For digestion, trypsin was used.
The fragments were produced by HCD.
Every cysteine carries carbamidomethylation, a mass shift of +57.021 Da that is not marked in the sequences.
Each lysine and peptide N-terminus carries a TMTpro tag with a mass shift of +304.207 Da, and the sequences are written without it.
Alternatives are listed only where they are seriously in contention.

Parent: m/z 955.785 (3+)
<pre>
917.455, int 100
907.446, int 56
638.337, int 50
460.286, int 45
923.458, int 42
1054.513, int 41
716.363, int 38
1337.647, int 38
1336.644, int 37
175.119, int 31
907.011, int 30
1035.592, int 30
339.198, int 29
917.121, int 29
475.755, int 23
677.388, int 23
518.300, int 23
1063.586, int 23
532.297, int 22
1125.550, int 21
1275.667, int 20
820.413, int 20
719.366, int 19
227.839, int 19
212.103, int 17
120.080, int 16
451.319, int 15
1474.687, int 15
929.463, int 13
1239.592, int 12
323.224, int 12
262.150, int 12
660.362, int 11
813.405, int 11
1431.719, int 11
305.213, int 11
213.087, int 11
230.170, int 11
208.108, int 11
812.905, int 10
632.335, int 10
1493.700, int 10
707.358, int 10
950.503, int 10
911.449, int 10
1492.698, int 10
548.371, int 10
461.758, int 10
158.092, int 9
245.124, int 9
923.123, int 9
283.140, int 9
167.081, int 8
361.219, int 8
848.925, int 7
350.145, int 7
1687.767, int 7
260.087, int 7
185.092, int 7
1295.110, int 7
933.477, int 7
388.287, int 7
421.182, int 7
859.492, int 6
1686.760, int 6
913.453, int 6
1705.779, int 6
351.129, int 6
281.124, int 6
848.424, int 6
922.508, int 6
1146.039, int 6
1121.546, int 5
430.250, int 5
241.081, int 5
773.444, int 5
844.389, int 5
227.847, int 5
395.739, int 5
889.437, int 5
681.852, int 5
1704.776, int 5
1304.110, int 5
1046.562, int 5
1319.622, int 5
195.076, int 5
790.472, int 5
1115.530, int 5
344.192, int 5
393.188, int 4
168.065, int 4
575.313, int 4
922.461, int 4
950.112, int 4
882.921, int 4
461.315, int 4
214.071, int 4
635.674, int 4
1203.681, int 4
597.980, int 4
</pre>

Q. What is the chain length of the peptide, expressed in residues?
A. Number of residues: 23.

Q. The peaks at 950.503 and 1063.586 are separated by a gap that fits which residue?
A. The interval measures 113.083 and matches leucine or isoleucine (L/I), residue mass 113.084.

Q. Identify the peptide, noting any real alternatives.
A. RTDICLPDSS[Phospho]PNAFSTSGDVVSR (firm, 98%)

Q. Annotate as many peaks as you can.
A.
F immonium: 120.080
y1-NH3: 158.092
y1: 175.119
int(PD-CO): 185.092
int(PN): 212.103
int(PD): 213.087
y2-NH3: 245.124
int(SGD): 260.087
y2: 262.150
int(PNA): 283.140
whole tag: 305.213
b3++: 339.198
y3-NH3: 344.192
y3: 361.219
b4++: 395.739
y4: 460.286
b1: 461.315
b5++: 475.755
b6++: 532.297
y5: 575.313
y6: 632.335
b8++: 638.337
b3-NH3: 660.362
b3: 677.388
b9++: 681.852
b10-H3PO4++: 716.363
y7: 719.366
b4-NH3: 773.444
b4: 790.472
y8: 820.413
y9-H2O: 889.437
y9: 907.446
a5: 922.508
p-H3PO4+++: 923.123
b5-NH3: 933.477
p-NH3+++: 950.112
b5: 950.503
a6: 1035.592
b6-NH3: 1046.562
y10: 1054.513
b6: 1063.586
y11: 1125.550
y12: 1239.592
b8: 1275.667
y13-NH3: 1319.622
y13: 1336.644
y13 isotope: 1337.647
b10-H3PO4: 1431.719
y15-H3PO4: 1492.698
y15-H3PO4 isotope: 1493.700
y17-H3PO4: 1704.776
y17-H3PO4 isotope: 1705.779

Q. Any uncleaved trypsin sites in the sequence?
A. 1, after R1.

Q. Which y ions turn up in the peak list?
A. y1, y2, y3, y4, y5, y6, y7, y8, y9, y10, y11, y12 and y13.

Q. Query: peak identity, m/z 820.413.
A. mz=820.413; ion=y8; description=the last 8 residues (TSGDVVSR), charge 1+